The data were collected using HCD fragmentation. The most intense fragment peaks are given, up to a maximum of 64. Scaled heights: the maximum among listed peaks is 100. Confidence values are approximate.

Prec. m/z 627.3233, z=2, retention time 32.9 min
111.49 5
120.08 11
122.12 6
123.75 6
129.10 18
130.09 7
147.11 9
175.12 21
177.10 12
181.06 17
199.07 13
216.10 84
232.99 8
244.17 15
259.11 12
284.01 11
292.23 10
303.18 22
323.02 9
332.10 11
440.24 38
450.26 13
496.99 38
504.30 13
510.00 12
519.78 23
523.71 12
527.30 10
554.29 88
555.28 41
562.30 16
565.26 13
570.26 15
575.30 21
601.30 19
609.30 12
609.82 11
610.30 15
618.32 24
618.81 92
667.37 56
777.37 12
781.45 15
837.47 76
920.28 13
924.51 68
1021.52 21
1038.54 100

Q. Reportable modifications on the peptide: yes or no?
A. None to report.

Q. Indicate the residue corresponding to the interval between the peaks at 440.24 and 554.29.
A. The separation is 114.05, consistent with asparagine (N) at residue mass 114.04.

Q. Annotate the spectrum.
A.
  175.12 y1
  303.18 y2
  440.24 y3
  554.29 y4
  667.37 y5
  837.47 y7
  924.51 y8
  519.78 y9^2
  216.10 b2
  1021.52 y9-NH3
  575.30 y10-NH3^2
  199.07 b2-NH3
  570.26 b6-NH3
  618.32 precursor-H2O^2
  618.81 precursor-NH3^2
  259.11 internal NSG

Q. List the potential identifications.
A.
1. SQNSGLINHQR (prob. 99%)

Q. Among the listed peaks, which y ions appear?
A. y1, y2, y3, y4, y5, y7, y8 and y9.

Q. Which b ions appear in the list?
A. b2.